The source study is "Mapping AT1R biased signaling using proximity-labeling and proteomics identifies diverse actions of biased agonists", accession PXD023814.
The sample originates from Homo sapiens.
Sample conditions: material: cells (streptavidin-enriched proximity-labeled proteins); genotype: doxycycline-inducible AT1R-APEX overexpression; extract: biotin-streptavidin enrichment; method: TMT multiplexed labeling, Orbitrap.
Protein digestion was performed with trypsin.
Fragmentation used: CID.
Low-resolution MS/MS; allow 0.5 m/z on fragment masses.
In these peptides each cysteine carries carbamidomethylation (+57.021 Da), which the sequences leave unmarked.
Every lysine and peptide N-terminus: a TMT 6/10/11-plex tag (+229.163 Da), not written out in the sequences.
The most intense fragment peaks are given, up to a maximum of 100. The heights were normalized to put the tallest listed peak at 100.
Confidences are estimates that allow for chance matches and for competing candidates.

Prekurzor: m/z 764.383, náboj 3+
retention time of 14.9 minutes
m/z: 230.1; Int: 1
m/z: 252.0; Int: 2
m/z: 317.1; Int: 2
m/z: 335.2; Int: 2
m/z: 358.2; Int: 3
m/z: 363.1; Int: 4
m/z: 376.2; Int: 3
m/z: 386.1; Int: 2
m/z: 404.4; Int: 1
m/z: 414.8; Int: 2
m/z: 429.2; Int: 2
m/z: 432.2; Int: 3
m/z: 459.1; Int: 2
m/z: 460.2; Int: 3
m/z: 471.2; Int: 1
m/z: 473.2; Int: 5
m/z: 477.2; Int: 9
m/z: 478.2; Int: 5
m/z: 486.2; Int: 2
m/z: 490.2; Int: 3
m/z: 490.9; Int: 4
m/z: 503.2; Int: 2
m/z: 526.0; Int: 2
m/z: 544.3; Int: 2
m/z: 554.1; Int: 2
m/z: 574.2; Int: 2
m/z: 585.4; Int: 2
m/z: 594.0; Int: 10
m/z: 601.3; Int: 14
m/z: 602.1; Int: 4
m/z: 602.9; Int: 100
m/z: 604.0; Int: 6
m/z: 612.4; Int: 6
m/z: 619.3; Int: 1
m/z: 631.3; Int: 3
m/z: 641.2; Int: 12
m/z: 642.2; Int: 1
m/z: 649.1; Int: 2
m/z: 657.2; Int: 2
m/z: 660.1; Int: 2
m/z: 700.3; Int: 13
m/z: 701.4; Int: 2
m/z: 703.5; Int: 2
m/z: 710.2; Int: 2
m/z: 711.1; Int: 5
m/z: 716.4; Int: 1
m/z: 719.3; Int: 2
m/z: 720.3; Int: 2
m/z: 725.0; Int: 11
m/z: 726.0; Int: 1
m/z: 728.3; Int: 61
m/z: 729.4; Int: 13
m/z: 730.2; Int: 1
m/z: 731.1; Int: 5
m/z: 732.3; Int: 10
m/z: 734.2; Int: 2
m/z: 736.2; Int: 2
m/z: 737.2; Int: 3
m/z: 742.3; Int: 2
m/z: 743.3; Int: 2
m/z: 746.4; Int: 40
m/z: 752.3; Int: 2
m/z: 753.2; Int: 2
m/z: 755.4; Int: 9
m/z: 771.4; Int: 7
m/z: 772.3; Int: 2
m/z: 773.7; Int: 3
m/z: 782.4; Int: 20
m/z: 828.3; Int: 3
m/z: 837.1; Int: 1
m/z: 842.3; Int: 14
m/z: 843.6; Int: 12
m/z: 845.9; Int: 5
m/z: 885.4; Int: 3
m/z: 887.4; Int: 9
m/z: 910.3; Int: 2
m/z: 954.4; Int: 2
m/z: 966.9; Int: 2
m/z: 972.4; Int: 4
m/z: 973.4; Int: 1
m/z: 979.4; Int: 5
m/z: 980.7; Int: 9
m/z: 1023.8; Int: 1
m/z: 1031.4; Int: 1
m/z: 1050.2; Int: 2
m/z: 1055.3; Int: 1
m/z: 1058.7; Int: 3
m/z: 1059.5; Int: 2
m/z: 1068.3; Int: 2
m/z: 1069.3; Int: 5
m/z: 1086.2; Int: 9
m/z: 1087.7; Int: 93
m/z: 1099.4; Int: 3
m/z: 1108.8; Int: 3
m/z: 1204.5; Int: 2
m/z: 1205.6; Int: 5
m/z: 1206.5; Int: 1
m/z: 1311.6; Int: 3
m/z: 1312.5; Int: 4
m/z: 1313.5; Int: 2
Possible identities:
1. GAQDVAGGSN[Deamidated]PGAHNPSANLAR (fairly high)
2. GAQDVAGGSNPGAHN[Deamidated]PSANLAR (very low)
Molecular formula: C91[13C]4H152N31[15N]O34
From protein: Insulin receptor substrate 4 (IRS4, O14654)
Protein positions: 1177-1198
Neutral mass: 2290.127 Da
Residues whose order the peaks leave open: G1-A2, Q3-D4, P11-A13, S17-A18, N19-R22
Fragment annotation (best match): b2 at 358.2; y4 at 473.2; y9++ at 490.2; y12-H2O++ at 594.0; b4 at 601.3; b4 13C at 602.1; y12++ at 602.9; b12-H2O++ at 612.4; y6 at 631.3; b5 at 700.3; b5 13C at 701.4; b14++ at 725.0; y7 at 728.3; y7 13C at 729.4; y15++ at 732.3; b6 at 771.4; b6 13C at 772.3; b15++ at 782.4; b7 at 828.3; y8 at 842.3; y18++ at 845.9; b8 at 885.4; b9 at 972.4; b9 13C at 973.4; y9 at 979.4; b10 at 1087.7; y12 at 1204.5; b13 at 1312.5; b13 13C at 1313.5